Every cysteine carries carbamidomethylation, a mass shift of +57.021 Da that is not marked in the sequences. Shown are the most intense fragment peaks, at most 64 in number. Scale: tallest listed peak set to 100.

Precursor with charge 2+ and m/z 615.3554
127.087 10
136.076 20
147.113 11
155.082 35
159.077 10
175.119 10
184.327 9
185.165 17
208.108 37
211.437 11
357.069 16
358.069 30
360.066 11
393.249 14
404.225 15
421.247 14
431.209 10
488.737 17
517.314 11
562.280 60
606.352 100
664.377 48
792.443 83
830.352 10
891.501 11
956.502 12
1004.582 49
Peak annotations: {"y1 +R": 175.119, "y3 +TQ": 404.225, "y4 +L": 517.314, "y5 +F": 664.377, "y6 +Q": 792.443, "y7 +V": 891.501, "y8 +L": 1004.582, "b2-H2O": 208.108, "b4-NH3": 421.247, "p-H2O++": 606.352}
Proposed sequence: QPLVQFLTQR
Est. probability: 99%
Modifications: none
Species: Brucella abortus
Precursor neutral mass: 1228.696 Da
Order taken from the database: Q1-P2, T8-Q9

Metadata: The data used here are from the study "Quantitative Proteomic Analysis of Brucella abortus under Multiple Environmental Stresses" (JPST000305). Organism of origin: Brucella abortus. Proteins were cut into peptides with trypsin. These spectra were measured on Q Exactive.